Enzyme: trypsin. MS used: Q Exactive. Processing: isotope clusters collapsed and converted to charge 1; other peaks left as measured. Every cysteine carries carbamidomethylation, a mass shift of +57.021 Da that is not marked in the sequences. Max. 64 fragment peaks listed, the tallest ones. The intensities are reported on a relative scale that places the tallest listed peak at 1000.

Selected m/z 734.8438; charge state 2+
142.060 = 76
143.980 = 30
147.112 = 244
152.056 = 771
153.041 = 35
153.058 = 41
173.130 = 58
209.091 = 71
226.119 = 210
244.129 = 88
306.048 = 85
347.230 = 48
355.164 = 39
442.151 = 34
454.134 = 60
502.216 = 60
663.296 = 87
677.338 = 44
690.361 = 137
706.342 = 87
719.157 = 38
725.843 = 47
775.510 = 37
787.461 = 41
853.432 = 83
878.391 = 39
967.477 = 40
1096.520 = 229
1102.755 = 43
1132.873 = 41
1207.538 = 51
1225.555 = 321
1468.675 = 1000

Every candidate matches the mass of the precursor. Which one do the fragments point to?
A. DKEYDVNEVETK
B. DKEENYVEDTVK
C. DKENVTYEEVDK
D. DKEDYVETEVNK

Pick B, DKEENYVEDTVK.

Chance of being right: 0.99
Explained peaks:
ion	m/z
y1	147.11
b2-H2O	226.12
b2	244.13
y3	347.23
b3-H2O	355.16
b4	502.22
y11++	677.34
y6	690.36
prec-H2O++	725.84
y7	853.43
b7	878.39
y8	967.48
y9	1096.52
y10-H2O	1207.54
y10	1225.56
prec	1468.68